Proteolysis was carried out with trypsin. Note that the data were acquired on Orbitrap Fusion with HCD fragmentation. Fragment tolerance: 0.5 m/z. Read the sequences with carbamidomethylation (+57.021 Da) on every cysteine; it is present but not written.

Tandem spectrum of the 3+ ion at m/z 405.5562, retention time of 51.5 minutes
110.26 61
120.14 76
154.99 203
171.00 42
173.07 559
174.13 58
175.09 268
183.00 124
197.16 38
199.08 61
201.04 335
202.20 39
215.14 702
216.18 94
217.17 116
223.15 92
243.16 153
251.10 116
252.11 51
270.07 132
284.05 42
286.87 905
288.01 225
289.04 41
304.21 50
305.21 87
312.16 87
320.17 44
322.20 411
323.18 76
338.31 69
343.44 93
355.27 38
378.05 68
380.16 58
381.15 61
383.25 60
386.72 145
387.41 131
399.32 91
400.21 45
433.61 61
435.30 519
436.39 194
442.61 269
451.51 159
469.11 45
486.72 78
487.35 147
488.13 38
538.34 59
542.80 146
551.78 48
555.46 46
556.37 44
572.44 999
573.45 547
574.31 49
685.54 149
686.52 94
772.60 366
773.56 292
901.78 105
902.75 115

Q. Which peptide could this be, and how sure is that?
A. LEAESIHIFR
Match confidence: 99%
Other contenders: none

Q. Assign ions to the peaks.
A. {"y1": 175.09, "y2": 322.20, "y3": 435.30, "y4": 572.44, "y4++": 286.87, "y5": 685.54, "y5++": 343.44, "y6": 772.60, "y6++": 386.72, "y7++": 451.51, "y8++": 486.72, "b2": 243.16, "y2-H2O": 304.21, "y2-NH3": 305.21, "a2": 215.14, "immonium H": 110.26, "immonium F": 120.14, "y3 iso1": 436.39}